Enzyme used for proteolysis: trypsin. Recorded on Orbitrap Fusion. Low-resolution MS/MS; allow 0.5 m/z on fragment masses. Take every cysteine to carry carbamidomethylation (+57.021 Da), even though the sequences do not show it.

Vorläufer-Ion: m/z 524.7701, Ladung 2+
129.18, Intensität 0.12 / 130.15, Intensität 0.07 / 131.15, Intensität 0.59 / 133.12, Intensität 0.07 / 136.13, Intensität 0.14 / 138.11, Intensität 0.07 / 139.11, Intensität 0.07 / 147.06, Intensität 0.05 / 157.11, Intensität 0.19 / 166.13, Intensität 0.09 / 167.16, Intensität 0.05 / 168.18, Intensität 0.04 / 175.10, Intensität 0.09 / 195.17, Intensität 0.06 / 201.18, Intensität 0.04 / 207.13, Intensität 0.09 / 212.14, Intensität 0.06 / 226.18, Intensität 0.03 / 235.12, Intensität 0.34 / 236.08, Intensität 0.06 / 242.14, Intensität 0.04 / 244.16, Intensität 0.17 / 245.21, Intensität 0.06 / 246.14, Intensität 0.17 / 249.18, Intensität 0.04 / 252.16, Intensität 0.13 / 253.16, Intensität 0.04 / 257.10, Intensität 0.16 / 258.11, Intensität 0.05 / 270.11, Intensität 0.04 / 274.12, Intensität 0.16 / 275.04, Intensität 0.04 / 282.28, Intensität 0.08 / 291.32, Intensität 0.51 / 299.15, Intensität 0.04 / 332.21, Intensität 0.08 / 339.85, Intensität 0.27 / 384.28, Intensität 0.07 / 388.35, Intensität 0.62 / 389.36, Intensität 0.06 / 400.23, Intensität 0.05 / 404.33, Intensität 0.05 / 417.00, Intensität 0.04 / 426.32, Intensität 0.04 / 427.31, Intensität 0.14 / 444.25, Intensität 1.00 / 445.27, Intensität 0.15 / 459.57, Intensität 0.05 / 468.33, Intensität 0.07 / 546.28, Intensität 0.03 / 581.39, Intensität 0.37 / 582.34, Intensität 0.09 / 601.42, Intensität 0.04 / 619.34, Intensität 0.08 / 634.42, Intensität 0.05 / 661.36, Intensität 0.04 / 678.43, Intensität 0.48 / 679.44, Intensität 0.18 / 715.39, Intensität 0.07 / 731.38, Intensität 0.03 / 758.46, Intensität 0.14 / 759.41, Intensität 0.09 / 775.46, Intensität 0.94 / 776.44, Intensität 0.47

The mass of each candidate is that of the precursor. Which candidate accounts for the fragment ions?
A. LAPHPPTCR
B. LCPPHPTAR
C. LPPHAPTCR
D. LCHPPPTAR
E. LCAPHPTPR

Result: B, LCPPHPTAR. Matched b and y ions per candidate: 4 for A, 11 for B, 3 for C, 7 for D and 7 for E.

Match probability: 99%
Peaks accounted for:
| m/z | ion |
|---|---|
| 157.11 | y1-H2O |
| 175.10 | y1 |
| 246.14 | y2 or a2 |
| 257.10 | b2-NH3 |
| 274.12 | b2 |
| 291.32 | y5^2+ |
| 339.85 | y6^2+ |
| 388.35 | y7^2+ |
| 426.32 | y4-H2O |
| 427.31 | y4-NH3 |
| 444.25 | y4 |
| 445.27 | y4 13C |
| 581.39 | y5 |
| 582.34 | y5 13C |
| 661.36 | y6-NH3 |
| 678.43 | y6 |
| 679.44 | y6 13C |
| 758.46 | y7-NH3 |
| 759.41 | y7-NH3 13C |
| 775.46 | y7 |
| 776.44 | y7 13C |